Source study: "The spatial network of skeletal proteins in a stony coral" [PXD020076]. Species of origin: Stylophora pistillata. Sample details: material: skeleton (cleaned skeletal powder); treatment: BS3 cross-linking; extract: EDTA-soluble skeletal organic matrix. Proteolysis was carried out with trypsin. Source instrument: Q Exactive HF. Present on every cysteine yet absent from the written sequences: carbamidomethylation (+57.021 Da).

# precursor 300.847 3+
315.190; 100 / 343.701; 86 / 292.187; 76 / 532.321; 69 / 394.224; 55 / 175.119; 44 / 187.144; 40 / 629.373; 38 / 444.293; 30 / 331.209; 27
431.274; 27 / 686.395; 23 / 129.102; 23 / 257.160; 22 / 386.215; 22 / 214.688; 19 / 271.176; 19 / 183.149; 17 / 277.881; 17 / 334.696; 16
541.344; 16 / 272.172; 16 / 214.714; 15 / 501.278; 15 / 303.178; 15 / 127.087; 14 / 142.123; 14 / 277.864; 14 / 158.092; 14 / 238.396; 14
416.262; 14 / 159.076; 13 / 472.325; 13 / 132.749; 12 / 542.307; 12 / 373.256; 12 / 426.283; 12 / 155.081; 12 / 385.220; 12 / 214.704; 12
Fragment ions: 431.274 = y3 | 532.321 = y4 | 629.373 = y5 | 315.190 = y5^2 | 686.395 = y6 | 343.701 = y6^2 | 394.224 = y7^2 | 129.102 = y1-H2O | 334.696 = y6-H2O^2 | 385.220 = y7-H2O^2 | 187.144 = a2 | 127.087 = int GP-CO | 155.081 = int GP | 159.076 = int TG | 386.215 = int TQR
Best candidate: LTGPTQRK
Match confidence: 99%
Other contenders: none close
Formula: C38H69N13O12; Calculated monoisotopic mass: 899.5189 Da; Matched intensity: 53%; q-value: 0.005; Taxon: Stylophora pistillata; Neutral mass: 899.519 Da; Termini: one end was not made by the enzyme